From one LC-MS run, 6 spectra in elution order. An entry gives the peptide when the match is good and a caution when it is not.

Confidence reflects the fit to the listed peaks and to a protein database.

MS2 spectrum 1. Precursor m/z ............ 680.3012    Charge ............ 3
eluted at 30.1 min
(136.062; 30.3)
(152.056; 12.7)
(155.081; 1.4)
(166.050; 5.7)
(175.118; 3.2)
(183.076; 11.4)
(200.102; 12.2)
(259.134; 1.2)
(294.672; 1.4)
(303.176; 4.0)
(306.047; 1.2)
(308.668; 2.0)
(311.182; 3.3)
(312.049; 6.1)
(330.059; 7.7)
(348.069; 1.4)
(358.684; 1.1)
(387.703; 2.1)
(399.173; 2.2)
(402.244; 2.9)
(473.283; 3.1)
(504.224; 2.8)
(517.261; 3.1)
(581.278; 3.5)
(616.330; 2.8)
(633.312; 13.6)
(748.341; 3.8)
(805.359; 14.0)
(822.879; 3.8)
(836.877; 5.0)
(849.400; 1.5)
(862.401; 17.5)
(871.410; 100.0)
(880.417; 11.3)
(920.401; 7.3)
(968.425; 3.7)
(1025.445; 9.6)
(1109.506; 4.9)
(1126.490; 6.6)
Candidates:
1) AQPGRHS[Phospho]VTGYGDC[Carbamidomethyl]AVGAR - very strong, 98%
Elemental formula: C80H128N29O30PS; Calculated mass: 2037.8840 Da; Bond coverage: 11 of 18; Species: Homo sapiens
Assigned peaks: 175.12 = y1 | 303.18 = y3 | 402.24 = y4 | 473.28 = y5 | 633.31 = y6 | 748.34 = y7 | 805.36 = y8 | 968.43 = y9 | 1025.45 = y10 | 1126.49 = y11 | 920.40 = y17^2+ | 200.10 = b2 | 504.22 = y10-H2O^2+ | 822.88 = y16-H3PO4^2+ | 871.41 = y17-H3PO4^2+ | 183.08 = b2-NH3 | 358.68 = b7-H3PO4^2+ | 155.08 = int(PG) | 311.18 = int(PGR)

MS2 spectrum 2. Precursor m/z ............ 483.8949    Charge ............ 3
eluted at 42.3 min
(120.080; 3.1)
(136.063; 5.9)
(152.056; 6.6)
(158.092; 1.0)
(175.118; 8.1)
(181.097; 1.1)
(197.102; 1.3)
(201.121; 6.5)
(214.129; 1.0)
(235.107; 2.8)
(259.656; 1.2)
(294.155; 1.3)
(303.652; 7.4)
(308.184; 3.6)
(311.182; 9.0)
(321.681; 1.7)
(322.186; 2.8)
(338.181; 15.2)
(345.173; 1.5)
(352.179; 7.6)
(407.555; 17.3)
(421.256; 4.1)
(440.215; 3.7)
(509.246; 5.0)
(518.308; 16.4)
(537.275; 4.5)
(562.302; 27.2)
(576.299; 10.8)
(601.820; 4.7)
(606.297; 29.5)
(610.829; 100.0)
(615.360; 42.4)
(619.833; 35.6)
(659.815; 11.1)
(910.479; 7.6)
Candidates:
1) MPGRPES[Phospho]PPVFR - very strong, 99%
Elemental formula: C61H97N18O19PS; Calculated mass: 1448.6636 Da; Bond coverage: 6 of 11; Species: Homo sapiens
Assigned peaks: 175.12 = y1 | 322.19 = y2 | 421.26 = y3 | 518.31 = y4 | 259.66 = y4^2+ | 615.36 = y5 | 308.18 = y5^2+ | 659.82 = y11^2+ | 440.22 = y11^3+ | 158.09 = y1-NH3 | 910.48 = y8-H3PO4 | 562.30 = y10-H3PO4^2+ | 610.83 = y11-H3PO4^2+ | 214.13 = int(GR) | 311.18 = int(PGR) | 537.28 = int(PGRPE) | 120.08 = Imm-F

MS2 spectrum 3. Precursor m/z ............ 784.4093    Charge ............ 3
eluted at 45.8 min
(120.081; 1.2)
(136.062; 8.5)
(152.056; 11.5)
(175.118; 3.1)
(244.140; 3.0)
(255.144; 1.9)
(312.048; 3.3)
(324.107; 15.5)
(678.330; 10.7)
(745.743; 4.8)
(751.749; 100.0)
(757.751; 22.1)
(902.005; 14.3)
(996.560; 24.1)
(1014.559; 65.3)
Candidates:
1) RS[Phospho]PQPARPGSAAVPGAAFAPIPR - weak, 55%
Assigned peaks: 175.12 = y1 | 996.56 = y10 | 902.01 = y19^2+ | 1014.56 = y21^2+ | 324.11 = b2 | 678.33 = b13^2+ | 255.14 = y2-NH3 | 751.75 = p-H3PO4^3+ | 120.08 = Imm-F

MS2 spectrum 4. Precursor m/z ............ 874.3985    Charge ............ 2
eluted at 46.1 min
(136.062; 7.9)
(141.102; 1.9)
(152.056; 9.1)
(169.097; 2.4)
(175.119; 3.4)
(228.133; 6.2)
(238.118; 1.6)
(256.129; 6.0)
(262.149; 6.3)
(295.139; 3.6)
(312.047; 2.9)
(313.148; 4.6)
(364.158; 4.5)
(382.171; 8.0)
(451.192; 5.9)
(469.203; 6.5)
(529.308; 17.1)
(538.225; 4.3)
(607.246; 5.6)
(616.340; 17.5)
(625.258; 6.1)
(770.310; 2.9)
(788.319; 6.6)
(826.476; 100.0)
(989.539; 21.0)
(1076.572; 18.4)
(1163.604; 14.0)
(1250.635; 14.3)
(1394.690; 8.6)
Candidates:
1) SS[Phospho]VGSSSSYPISPAVSR - weak, 60%
2) S[Phospho]SVGSSSSYPISPAVSR - weak, 40%
The site of the modification is ambiguous.
Species: Homo sapiens
Assigned peaks (top candidate): 175.12 = y1 | 262.15 = y2 | 529.31 = y5 | 616.34 = y6 | 826.48 = y8 | 989.54 = y9 | 1076.57 = y10 | 1163.60 = y11 | 1250.64 = y12 | 1394.69 = y14 | 256.13 = b3-H3PO4 | 313.15 = b4-H3PO4 | 141.10 = int(PA-CO) | 169.10 = int(PA)

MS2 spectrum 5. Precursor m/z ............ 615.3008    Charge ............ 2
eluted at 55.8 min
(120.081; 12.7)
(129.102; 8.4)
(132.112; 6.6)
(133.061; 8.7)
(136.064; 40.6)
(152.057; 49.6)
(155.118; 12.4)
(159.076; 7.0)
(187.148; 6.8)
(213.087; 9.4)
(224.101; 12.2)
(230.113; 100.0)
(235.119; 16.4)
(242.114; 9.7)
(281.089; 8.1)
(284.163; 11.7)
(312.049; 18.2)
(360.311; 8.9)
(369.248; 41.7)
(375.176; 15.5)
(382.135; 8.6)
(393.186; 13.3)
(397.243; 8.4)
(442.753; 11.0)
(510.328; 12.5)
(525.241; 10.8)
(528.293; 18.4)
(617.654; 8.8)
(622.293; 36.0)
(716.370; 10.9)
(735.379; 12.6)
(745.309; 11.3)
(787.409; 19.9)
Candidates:
1) S[Phospho]LTLLPHGTPN - strong, 85%
2) SLT[Phospho]LLPHGTPN - very weak, 10%
The site of the modification is ambiguous.
Elemental formula: C51H85N14O19P; Calculated mass: 1228.5853 Da; Bond coverage: 7 of 10; Species: Homo sapiens
Assigned peaks (top candidate): 133.06 = y1 | 230.11 = y2 | 525.24 = y5 | 622.29 = y6 | 735.38 = y7 | 281.09 = b2 | 382.14 = b3 | 213.09 = y2-NH3 | 284.16 = b3-H3PO4 | 397.24 = b4-H3PO4 | 510.33 = b5-H3PO4 | 393.19 = int(PHGT)

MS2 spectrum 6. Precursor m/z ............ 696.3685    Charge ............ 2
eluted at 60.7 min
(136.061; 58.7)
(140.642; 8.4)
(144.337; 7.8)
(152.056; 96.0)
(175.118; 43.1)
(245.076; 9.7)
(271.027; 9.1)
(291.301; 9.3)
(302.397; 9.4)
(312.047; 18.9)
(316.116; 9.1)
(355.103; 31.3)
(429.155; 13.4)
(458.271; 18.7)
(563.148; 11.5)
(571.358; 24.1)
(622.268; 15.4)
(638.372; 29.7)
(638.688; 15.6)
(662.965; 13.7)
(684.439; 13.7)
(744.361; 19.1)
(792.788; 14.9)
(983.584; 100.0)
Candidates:
1) QS[Phospho]LPTTLLSPVR - strong, 90%
Elemental formula: C58H103N16O21P; Calculated mass: 1390.7221 Da; Bond coverage: 5 of 11; Species: Homo sapiens
Assigned peaks: 175.12 = y1 | 458.27 = y4 | 571.36 = y5 | 684.44 = y6 | 983.58 = y9

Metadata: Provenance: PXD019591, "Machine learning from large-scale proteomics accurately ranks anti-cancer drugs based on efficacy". The specimen is from Homo sapiens. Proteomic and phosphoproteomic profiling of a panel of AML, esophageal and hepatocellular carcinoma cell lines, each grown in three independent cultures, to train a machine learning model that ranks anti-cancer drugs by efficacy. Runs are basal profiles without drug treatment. Recorded for this sample: material: cancer cell line. Protease used: trypsin. The spectra were recorded on Q Exactive Plus.